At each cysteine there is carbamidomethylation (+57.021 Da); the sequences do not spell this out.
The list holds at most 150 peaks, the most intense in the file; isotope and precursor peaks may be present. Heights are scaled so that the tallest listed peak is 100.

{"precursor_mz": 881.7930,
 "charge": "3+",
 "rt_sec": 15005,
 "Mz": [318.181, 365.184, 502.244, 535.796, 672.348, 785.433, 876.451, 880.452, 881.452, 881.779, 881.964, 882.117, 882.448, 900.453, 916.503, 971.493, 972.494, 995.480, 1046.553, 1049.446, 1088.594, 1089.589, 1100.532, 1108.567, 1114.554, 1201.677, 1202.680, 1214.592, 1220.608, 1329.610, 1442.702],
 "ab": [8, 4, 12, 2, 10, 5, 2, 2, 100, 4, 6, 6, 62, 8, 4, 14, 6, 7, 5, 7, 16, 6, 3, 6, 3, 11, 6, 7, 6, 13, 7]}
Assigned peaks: 318.181 (b3); 365.184 (y3); 502.244 (y4); 535.796 (b10-H2O++); 672.348 (y6); 785.433 (y7); 900.453 (y8); 916.503 (b8); 971.493 (y9); 972.494 (y9 M+1); 1088.594 (b10); 1089.589 (b10 M+1); 1100.532 (y10); 1201.677 (b11); 1202.680 (b11 M+1); 1214.592 (y11); 1329.610 (y12); 1442.702 (y13)
Top candidate: GLFVKELETALLDNEADIAVHSMK
ID confidence: very strong
Mods: none
Elemental formula: C117H191N29O38S
Calculated monoisotopic mass: 2642.3626 Da
Matched intensity: 39%
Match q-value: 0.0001
Protein match: Porphobilinogen deaminase (hemC, Q88RE5)
Precursor neutral mass: 2642.357 Da
Order taken from the database: G1-F3, V4-E8, T9-A10, A19-V20, S22-K24

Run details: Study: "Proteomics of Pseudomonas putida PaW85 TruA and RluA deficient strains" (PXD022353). Biological source: Pseudomonas putida KT2440. Sample details: strain: PaW85 (KT2440 isogenic); material: whole cells; genotype: truA deletion; medium: M9 glucose + casamino acids; time: mid-log phase. Digestion was done with trypsin. Tandem mass spectra were obtained on LTQ Orbitrap XL.